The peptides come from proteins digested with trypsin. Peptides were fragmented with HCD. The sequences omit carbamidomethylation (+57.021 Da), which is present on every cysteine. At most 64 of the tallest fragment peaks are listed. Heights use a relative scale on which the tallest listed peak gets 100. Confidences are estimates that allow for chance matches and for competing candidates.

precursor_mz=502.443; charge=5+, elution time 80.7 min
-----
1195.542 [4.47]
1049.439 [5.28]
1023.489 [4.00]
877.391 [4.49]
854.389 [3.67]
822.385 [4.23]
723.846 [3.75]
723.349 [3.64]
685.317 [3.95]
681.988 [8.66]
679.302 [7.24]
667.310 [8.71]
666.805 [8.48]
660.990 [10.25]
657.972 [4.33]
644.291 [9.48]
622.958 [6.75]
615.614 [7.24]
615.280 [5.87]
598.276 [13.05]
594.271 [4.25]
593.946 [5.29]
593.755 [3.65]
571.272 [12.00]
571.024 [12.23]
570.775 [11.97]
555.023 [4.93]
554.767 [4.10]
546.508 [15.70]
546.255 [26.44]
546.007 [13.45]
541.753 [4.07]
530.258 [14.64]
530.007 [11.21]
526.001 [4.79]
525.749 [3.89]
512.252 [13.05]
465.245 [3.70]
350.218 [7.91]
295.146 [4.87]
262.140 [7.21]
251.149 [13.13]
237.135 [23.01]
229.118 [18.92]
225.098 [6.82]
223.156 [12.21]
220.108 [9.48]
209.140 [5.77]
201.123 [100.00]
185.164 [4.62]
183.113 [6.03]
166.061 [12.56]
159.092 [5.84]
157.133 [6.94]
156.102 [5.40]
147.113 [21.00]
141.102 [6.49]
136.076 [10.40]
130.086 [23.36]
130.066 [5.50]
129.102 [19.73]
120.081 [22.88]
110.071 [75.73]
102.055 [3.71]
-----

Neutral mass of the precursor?
By the relation M = (m/z − 1.00728) × 5, M is 2507.179 Da.

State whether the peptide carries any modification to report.
Yes (oxidation on M9).

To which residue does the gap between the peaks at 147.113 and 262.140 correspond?
The gap equals 115.027 and corresponds to aspartate (D), which has a residue mass of 115.027.

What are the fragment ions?
110.071 [Imm-H], 120.081 [Imm-F], 129.102 [y1-H2O], 130.086 [y1-NH3], 147.113 [y1], 159.092 [Imm-W], 201.123 [a2], 209.140 [VH-CO internal], 223.156 [HL-CO internal], 225.098 [SH internal], 229.118 [b2], 237.135 [VH internal], 251.149 [HL internal], 262.140 [y2], 350.218 [LVH internal], 465.245 [b4], 512.252 [y8 2+], 598.276 [y10 2+], 615.280 [y15 3+], 615.614 [y15 3+ M+1], 644.291 [y16 3+], 666.805 [y11 2+], 667.310 [y11 2+ M+1], 681.988 [y17 3+], 723.349 [y12 2+], 723.846 [y12 2+ M+1], 822.385 [b15 2+], 1023.489 [y8], 1195.542 [y10]

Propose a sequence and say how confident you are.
{"DLVHLSHNM[Oxidation]LHGDGTNRWFDK": "very high"}

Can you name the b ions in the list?
b2, b4 and b15.

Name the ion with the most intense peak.
Peak at m/z 201.123, assigned a2: the first 2 residues (DL), charge 1+, minus CO.

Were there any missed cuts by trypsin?
The number of missed sites is 1: after R17.

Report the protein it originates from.
Carnitine O-palmitoyltransferase 2, mitochondrial (CPT2, P23786), residues 334 to 354.